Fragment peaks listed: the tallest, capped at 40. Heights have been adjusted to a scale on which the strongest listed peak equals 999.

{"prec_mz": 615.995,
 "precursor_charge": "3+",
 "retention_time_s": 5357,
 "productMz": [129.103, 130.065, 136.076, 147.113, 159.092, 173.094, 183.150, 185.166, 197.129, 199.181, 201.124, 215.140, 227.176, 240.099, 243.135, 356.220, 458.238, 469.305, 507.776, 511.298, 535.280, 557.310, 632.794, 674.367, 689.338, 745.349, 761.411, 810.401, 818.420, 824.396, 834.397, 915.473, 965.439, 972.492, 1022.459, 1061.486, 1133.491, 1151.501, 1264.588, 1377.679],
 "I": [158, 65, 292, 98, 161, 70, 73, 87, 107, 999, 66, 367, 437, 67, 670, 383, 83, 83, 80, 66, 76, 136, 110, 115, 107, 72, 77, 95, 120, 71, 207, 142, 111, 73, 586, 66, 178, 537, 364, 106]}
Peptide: IILEIIEGMC(cam)YLH(cam)GK 0.70
Labelled peaks:
y1 147.113
y4 511.298
y5 674.367
y6 834.397
y7 965.439
y8 1022.459
y9 1151.501
y10 1264.588
y10++ 632.794
y11 1377.679
y11++ 689.338
y13++ 810.401
b2 227.176
b4 469.305
y1-H2O 129.103
y9-H2O 1133.491
y12-NH3++ 745.349
a2 199.181
int. LE-CO 215.140
int. LE 243.135
int. ILE 356.220
Y immonium 136.076

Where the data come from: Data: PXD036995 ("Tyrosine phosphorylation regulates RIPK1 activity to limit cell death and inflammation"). The sample originates from Homo sapiens. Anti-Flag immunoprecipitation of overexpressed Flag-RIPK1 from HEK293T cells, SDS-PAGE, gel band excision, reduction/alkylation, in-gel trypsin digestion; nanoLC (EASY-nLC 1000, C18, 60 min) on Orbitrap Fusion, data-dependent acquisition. Conditions of this sample: strain: HEK293T; material: cells; genotype: overexpression of Flag-tagged human RIPK1; treatment: anti-Flag pull-down of Flag-RIPK1; extract: anti-Flag immunoprecipitate, in-gel tryptic digest. The peptides result from digestion with trypsin. Which instrument and fragmentation? Orbitrap Fusion and HCD.